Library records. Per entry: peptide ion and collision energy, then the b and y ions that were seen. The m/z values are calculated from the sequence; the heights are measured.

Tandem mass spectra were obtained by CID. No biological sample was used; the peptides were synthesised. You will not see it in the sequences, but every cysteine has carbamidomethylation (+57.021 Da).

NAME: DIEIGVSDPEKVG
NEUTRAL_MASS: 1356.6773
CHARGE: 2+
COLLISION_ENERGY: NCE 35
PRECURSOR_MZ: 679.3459
m/z | height | Annotation
229.118 | 5 | b2
303.203 | 3 | y3
358.161 | 18 | b3
471.245 | 15 | b4
500.769 | 1 | y10++
528.266 | 10 | b5
529.298 | 20 | y5
565.290 | 14 | y11++
592.296 | 56 | b11++
621.832 | 2 | y12++
627.335 | 90 | b6
641.830 | 92 | b12++
644.325 | 13 | y6
714.367 | 17 | b7
731.357 | 26 | y7
829.394 | 15 | b8
830.425 | 10 | y8
887.447 | 35 | y9
1000.531 | 12 | y10
1055.489 | 14 | b10
1129.573 | 6 | y11
1183.584 | 100 | b11
END

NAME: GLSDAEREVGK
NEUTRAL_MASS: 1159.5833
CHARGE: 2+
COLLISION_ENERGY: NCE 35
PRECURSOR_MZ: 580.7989
m/z | height | Annotation
171.113 | 4 | b2
204.134 | 24 | y2
258.145 | 5 | b3
294.677 | 1 | y5++
303.203 | 34 | y3
373.172 | 8 | b4
394.717 | 27 | y7++
429.701 | 4 | b8++
432.245 | 6 | y4
444.209 | 7 | b5
452.230 | 23 | y8++
479.235 | 2 | b9++
495.746 | 100 | y9++
507.746 | 4 | b10++
552.288 | 17 | y10++
573.251 | 9 | b6
588.346 | 28 | y5
717.389 | 22 | y6
729.353 | 10 | b7
788.426 | 57 | y7
858.395 | 54 | b8
903.453 | 16 | y8
957.464 | 84 | b9
990.485 | 34 | y9
1014.485 | 36 | b10
END

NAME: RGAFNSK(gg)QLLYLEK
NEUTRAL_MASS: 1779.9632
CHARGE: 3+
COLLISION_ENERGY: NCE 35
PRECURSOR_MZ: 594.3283
m/z | height | Annotation
214.130 | 2 | b2
216.621 | 1 | b4++
273.643 | 2 | b5++
276.155 | 15 | y2
285.167 | 10 | b3
317.159 | 1 | b6++
389.239 | 34 | y3
389.739 | 10 | y6++
432.235 | 25 | b4
438.228 | 15 | b7++
453.768 | 8 | y7++
502.257 | 33 | b8++
546.278 | 85 | b5
552.303 | 88 | y4
558.799 | 31 | b9++
574.837 | 21 | y8++
615.341 | 57 | b10++
618.353 | 32 | y9++
633.310 | 48 | b6
665.387 | 92 | y5
675.375 | 6 | y10++
696.873 | 38 | b11++
748.909 | 5 | y11++
753.415 | 22 | b12++
778.471 | 100 | y6
784.428 | 2 | y12++
812.938 | 3 | y13++
817.936 | 45 | b13++
875.448 | 16 | b7
906.529 | 85 | y7
1003.507 | 4 | b8
1116.591 | 1 | b9
1148.667 | 2 | y8
1229.675 | 2 | b10
1235.699 | 2 | y9
END

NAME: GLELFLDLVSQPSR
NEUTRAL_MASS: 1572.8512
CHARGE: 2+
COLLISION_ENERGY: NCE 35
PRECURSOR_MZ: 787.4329
m/z | height | Annotation
262.151 | 2 | y2
300.155 | 1 | b3
359.204 | 100 | y3
393.727 | 1 | y7++
413.239 | 4 | b4
487.262 | 67 | y4
507.783 | 2 | y9++
560.308 | 11 | b5
574.294 | 98 | y5
581.317 | 2 | y10++
673.392 | 50 | b6
702.380 | 22 | y12++
758.922 | 29 | y13++
901.503 | 47 | b8
1000.571 | 80 | b9
1014.558 | 14 | y9
1087.603 | 56 | b10
1161.626 | 7 | y10
1215.662 | 49 | b11
1274.710 | 3 | y11
1312.715 | 2 | b12
1399.747 | 5 | b13
END

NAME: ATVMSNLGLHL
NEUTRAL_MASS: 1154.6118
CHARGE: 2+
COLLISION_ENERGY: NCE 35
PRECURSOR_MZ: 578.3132
m/z | height | Annotation
173.092 | 3 | b2
269.161 | 15 | y2
272.160 | 10 | b3
377.216 | 3 | y7++
382.245 | 8 | y3
403.201 | 17 | b4
439.266 | 54 | y4
442.737 | 7 | y8++
490.233 | 21 | b5
492.271 | 67 | y9++
512.766 | 70 | b10++
542.795 | 15 | y10++
552.350 | 28 | y5
604.276 | 5 | b6
666.393 | 29 | y6
717.360 | 23 | b7
753.425 | 100 | y7
774.381 | 5 | b8
884.466 | 76 | y8
887.466 | 11 | b9
983.534 | 32 | y9
1024.524 | 3 | b10
END